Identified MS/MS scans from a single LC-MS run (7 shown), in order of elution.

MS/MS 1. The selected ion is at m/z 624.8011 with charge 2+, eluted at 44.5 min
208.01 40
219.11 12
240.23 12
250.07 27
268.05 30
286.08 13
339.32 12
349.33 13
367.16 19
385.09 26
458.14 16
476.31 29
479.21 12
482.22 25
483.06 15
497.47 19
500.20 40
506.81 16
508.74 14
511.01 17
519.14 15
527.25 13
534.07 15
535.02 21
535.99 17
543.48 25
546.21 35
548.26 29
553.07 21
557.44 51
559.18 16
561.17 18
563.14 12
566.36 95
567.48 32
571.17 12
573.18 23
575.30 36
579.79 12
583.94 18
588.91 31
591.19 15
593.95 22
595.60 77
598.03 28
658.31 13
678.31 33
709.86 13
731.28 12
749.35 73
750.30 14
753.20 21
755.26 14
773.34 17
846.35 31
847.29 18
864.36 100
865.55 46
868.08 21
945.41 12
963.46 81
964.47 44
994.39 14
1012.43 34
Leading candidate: (+42.01)-DKVDASDKETV
Probability: 90%
What each peak is:
208.01 40 ?
219.11 12 y2
240.23 12 ?
250.07 27 ?
268.05 30 b2-H2O
286.08 13 b2
339.32 12 ?
349.33 13 ?
367.16 19 b3-H2O
385.09 26 b3
458.14 16 ?
476.31 29 y4
479.21 12 ?
482.22 25 b4-H2O
483.06 15 ?
497.47 19 ?
500.20 40 b4
506.81 16 ?
508.74 14 ?
511.01 17 ?
519.14 15 ?
527.25 13 ?
534.07 15 ?
535.02 21 ?
535.99 17 ?
543.48 25 ?
546.21 35 y10²⁺
548.26 29 ?
553.07 21 ?
557.44 51 ?
559.18 16 ?
561.17 18 ?
563.14 12 ?
566.36 95 b10²⁺
567.48 32 ?
571.17 12 b5
573.18 23 ?
575.30 36 ?
579.79 12 ?
583.94 18 ?
588.91 31 ?
591.19 15 y5
593.95 22 ?
595.60 77 ?
598.03 28 ?
658.31 13 b6
678.31 33 y6
709.86 13 ?
731.28 12 ?
749.35 73 y7
750.30 14 y7 isotope
753.20 21 ?
755.26 14 b7-H2O
773.34 17 b7
846.35 31 ?
847.29 18 ?
864.36 100 y8
865.55 46 y8 isotope
868.08 21 ?
945.41 12 y9-H2O
963.46 81 y9
964.47 44 y9 isotope
994.39 14 ?
1012.43 34 b9-H2O

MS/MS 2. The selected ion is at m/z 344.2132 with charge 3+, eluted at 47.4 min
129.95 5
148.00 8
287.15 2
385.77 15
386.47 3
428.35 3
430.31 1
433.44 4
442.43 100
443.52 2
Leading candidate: TKRVLTALE
Probability: 99%
What each peak is:
129.95 5 ?
148.00 8 y1
287.15 2 ?
385.77 15 b7²⁺
386.47 3 ?
428.35 3 ?
430.31 1 ?
433.44 4 ?
442.43 100 b8²⁺
443.52 2 ?

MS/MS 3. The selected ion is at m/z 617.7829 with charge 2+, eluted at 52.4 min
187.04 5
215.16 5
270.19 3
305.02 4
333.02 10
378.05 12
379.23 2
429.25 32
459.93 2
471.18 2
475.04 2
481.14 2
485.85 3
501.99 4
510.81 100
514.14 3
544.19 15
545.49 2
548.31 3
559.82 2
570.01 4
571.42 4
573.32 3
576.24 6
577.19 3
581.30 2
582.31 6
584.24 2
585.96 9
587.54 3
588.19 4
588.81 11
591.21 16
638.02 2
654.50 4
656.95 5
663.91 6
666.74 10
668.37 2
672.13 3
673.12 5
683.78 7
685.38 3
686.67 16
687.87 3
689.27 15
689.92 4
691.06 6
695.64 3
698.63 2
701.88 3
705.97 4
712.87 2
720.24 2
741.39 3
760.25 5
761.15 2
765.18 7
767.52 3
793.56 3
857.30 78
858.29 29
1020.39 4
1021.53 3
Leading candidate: DVYPSEPAGN(+0.98)GK
Probability: 90%
What each peak is:
187.04 5 ?
215.16 5 ?
270.19 3 ?
305.02 4 ?
333.02 10 ?
378.05 12 b3
379.23 2 b3 isotope
429.25 32 y9²⁺
459.93 2 ?
471.18 2 ?
475.04 2 b4
481.14 2 ?
485.85 3 ?
501.99 4 ?
510.81 100 y10²⁺
514.14 3 ?
544.19 15 y6 or b5-H2O
545.49 2 ?
548.31 3 ?
559.82 2 ?
570.01 4 ?
571.42 4 ?
573.32 3 ?
576.24 6 ?
577.19 3 ?
581.30 2 ?
582.31 6 ?
584.24 2 ?
585.96 9 ?
587.54 3 ?
588.19 4 ?
588.81 11 ?
591.21 16 ?
638.02 2 ?
654.50 4 ?
656.95 5 ?
663.91 6 ?
666.74 10 ?
668.37 2 ?
672.13 3 ?
673.12 5 ?
683.78 7 ?
685.38 3 ?
686.67 16 ?
687.87 3 ?
689.27 15 ?
689.92 4 ?
691.06 6 ?
695.64 3 ?
698.63 2 ?
701.88 3 ?
705.97 4 ?
712.87 2 ?
720.24 2 ?
741.39 3 ?
760.25 5 ?
761.15 2 ?
765.18 7 ?
767.52 3 ?
793.56 3 ?
857.30 78 y9
858.29 29 y9 isotope
1020.39 4 y10
1021.53 3 y10 isotope

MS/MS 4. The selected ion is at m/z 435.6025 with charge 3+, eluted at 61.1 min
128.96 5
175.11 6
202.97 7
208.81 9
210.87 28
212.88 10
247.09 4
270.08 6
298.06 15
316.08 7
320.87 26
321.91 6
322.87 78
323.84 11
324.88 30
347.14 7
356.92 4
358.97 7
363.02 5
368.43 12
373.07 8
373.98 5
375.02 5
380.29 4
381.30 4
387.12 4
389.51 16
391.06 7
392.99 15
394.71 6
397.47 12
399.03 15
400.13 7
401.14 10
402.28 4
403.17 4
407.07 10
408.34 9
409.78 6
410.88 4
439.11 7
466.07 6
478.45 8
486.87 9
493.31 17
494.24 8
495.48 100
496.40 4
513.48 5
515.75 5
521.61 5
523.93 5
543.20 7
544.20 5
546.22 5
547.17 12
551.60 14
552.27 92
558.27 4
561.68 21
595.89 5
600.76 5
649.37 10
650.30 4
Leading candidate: DSLLVKGVAFKK
Probability: 99%
What each peak is:
128.96 5 ?
175.11 6 a2
202.97 7 b2
208.81 9 ?
210.87 28 ?
212.88 10 ?
247.09 4 ?
270.08 6 ?
298.06 15 b3-H2O
316.08 7 b3
320.87 26 ?
321.91 6 ?
322.87 78 ?
323.84 11 ?
324.88 30 ?
347.14 7 ?
356.92 4 ?
358.97 7 ?
363.02 5 ?
368.43 12 y10³⁺
373.07 8 ?
373.98 5 ?
375.02 5 ?
380.29 4 ?
381.30 4 ?
387.12 4 ?
389.51 16 y7²⁺
391.06 7 ?
392.99 15 ?
394.71 6 ?
397.47 12 ?
399.03 15 ?
400.13 7 ?
401.14 10 ?
402.28 4 ?
403.17 4 ?
407.07 10 b8²⁺
408.34 9 ?
409.78 6 ?
410.88 4 ?
439.11 7 ?
466.07 6 ?
478.45 8 ?
486.87 9 ?
493.31 17 y4
494.24 8 ?
495.48 100 y9²⁺
496.40 4 ?
513.48 5 ?
515.75 5 ?
521.61 5 ?
523.93 5 ?
543.20 7 ?
544.20 5 ?
546.22 5 ?
547.17 12 ?
551.60 14 ?
552.27 92 y10²⁺
558.27 4 ?
561.68 21 ?
595.89 5 ?
600.76 5 ?
649.37 10 y6
650.30 4 y6 isotope

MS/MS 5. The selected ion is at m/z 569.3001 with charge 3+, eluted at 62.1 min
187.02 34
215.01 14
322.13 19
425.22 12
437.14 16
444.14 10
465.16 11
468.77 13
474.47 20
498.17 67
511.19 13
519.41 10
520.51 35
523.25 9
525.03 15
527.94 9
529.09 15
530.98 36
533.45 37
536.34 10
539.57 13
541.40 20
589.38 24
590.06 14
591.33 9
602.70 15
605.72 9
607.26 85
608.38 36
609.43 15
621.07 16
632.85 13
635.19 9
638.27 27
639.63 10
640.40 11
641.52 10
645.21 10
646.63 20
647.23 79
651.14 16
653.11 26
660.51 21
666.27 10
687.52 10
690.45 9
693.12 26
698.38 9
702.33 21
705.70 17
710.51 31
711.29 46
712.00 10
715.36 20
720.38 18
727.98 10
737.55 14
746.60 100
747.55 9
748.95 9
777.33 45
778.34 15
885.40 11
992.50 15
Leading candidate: DVAKN(+0.98)GKSQGLGLDRF
Probability: 95%
What each peak is:
187.02 34 a2
215.01 14 b2
322.13 19 y2
425.22 12 ?
437.14 16 y3
444.14 10 ?
465.16 11 b9²⁺
468.77 13 ?
474.47 20 y13³⁺
498.17 67 y14³⁺
511.19 13 b5-H2O
519.41 10 ?
520.51 35 ?
523.25 9 ?
525.03 15 ?
527.94 9 ?
529.09 15 b5
530.98 36 y15³⁺
533.45 37 ?
536.34 10 ?
539.57 13 ?
541.40 20 b11-H2O²⁺
589.38 24 ?
590.06 14 ?
591.33 9 ?
602.70 15 ?
605.72 9 ?
607.26 85 y5
608.38 36 y5 isotope
609.43 15 ?
621.07 16 ?
632.85 13 ?
635.19 9 ?
638.27 27 ?
639.63 10 ?
640.40 11 ?
641.52 10 ?
645.21 10 ?
646.63 20 ?
647.23 79 y12²⁺
651.14 16 ?
653.11 26 ?
660.51 21 ?
666.27 10 ?
687.52 10 ?
690.45 9 ?
693.12 26 b14²⁺
698.38 9 ?
702.33 21 ?
705.70 17 ?
710.51 31 ?
711.29 46 y13²⁺
712.00 10 ?
715.36 20 ?
720.38 18 y6
727.98 10 ?
737.55 14 ?
746.60 100 y14²⁺
747.55 9 ?
748.95 9 ?
777.33 45 y7
778.34 15 y7 isotope
885.40 11 ?
992.50 15 y9

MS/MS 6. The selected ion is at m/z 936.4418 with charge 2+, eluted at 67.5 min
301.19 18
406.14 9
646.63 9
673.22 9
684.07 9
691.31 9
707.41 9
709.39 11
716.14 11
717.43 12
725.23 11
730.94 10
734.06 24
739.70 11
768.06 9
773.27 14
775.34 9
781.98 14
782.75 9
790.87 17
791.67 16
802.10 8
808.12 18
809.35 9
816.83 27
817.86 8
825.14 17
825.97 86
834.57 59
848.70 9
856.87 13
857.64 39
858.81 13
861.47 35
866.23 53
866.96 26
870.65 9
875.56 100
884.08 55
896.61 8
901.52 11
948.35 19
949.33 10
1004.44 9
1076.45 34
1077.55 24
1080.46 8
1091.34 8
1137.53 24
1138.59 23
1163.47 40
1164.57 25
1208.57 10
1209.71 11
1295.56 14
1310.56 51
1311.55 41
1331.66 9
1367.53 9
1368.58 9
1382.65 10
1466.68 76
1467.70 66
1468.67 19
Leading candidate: SSDSLSSAGRQSFGVNSVS
Probability: 99%
What each peak is:
301.19 18 ?
406.14 9 y4
646.63 9 ?
673.22 9 ?
684.07 9 ?
691.31 9 y7-H2O
707.41 9 ?
709.39 11 y7
716.14 11 ?
717.43 12 ?
725.23 11 ?
730.94 10 ?
734.06 24 ?
739.70 11 ?
768.06 9 ?
773.27 14 ?
775.34 9 ?
781.98 14 ?
782.75 9 ?
790.87 17 b16²⁺
791.67 16 ?
802.10 8 ?
808.12 18 ?
809.35 9 ?
816.83 27 ?
817.86 8 ?
825.14 17 ?
825.97 86 ?
834.57 59 b17²⁺
848.70 9 ?
856.87 13 ?
857.64 39 ?
858.81 13 ?
861.47 35 ?
866.23 53 ?
866.96 26 ?
870.65 9 ?
875.56 100 ?
884.08 55 b18²⁺ or y18-H2O²⁺
896.61 8 ?
901.52 11 ?
948.35 19 b10
949.33 10 b10 isotope
1004.44 9 ?
1076.45 34 b11
1077.55 24 b11 isotope
1080.46 8 y10
1091.34 8 ?
1137.53 24 y11
1138.59 23 ?
1163.47 40 b12
1164.57 25 b12 isotope
1208.57 10 y12
1209.71 11 ?
1295.56 14 y13
1310.56 51 b13
1311.55 41 b13 isotope
1331.66 9 ?
1367.53 9 b14
1368.58 9 b14 isotope
1382.65 10 y14
1466.68 76 b15
1467.70 66 b15 isotope
1468.67 19 ?

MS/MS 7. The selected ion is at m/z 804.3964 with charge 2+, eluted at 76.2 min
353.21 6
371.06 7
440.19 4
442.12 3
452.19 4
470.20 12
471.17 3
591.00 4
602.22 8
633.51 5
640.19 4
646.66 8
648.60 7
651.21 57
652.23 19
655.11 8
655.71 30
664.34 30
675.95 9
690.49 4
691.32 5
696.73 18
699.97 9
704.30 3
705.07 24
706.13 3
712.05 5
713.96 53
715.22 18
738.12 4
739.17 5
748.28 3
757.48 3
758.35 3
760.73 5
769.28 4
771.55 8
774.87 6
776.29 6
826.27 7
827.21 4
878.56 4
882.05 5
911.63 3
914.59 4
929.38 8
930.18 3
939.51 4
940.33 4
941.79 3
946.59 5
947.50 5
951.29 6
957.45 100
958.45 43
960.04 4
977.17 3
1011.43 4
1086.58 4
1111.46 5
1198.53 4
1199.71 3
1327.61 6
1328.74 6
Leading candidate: RLGLTGGGNMPGSEVY
Probability: 99%
What each peak is:
353.21 6 ?
371.06 7 ?
440.19 4 b4
442.12 3 ?
452.19 4 ?
470.20 12 b10-H2O²⁺
471.17 3 ?
591.00 4 ?
602.22 8 ?
633.51 5 ?
640.19 4 ?
646.66 8 ?
648.60 7 ?
651.21 57 y6
652.23 19 y6 isotope
655.11 8 ?
655.71 30 ?
664.34 30 b14²⁺
675.95 9 ?
690.49 4 ?
691.32 5 ?
696.73 18 ?
699.97 9 ?
704.30 3 ?
705.07 24 b15-H2O²⁺
706.13 3 ?
712.05 5 ?
713.96 53 b15²⁺
715.22 18 ?
738.12 4 ?
739.17 5 ?
748.28 3 ?
757.48 3 ?
758.35 3 ?
760.73 5 ?
769.28 4 ?
771.55 8 ?
774.87 6 ?
776.29 6 ?
826.27 7 b9
827.21 4 b9 isotope
878.56 4 ?
882.05 5 ?
911.63 3 ?
914.59 4 ?
929.38 8 a10
930.18 3 ?
939.51 4 b10-H2O
940.33 4 b10-NH3
941.79 3 ?
946.59 5 ?
947.50 5 ?
951.29 6 ?
957.45 100 b10
958.45 43 b10 isotope
960.04 4 ?
977.17 3 ?
1011.43 4 ?
1086.58 4 ?
1111.46 5 b12
1198.53 4 b13
1199.71 3 b13 isotope
1327.61 6 b14
1328.74 6 b14 isotope

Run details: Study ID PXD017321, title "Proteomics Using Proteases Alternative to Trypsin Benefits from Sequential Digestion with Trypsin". Sample organism: Schizosaccharomyces pombe OY26. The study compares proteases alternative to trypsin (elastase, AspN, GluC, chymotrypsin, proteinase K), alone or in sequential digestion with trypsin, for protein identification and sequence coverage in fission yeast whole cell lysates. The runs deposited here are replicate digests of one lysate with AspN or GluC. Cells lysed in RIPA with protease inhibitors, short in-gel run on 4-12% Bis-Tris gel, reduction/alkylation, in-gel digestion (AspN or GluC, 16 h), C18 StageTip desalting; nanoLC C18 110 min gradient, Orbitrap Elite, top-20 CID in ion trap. Protease for the digest: Asp-N. The instrument was LTQ Orbitrap Elite, and the fragmentation method was CID. Expect fragment mass errors of up to 0.5 m/z.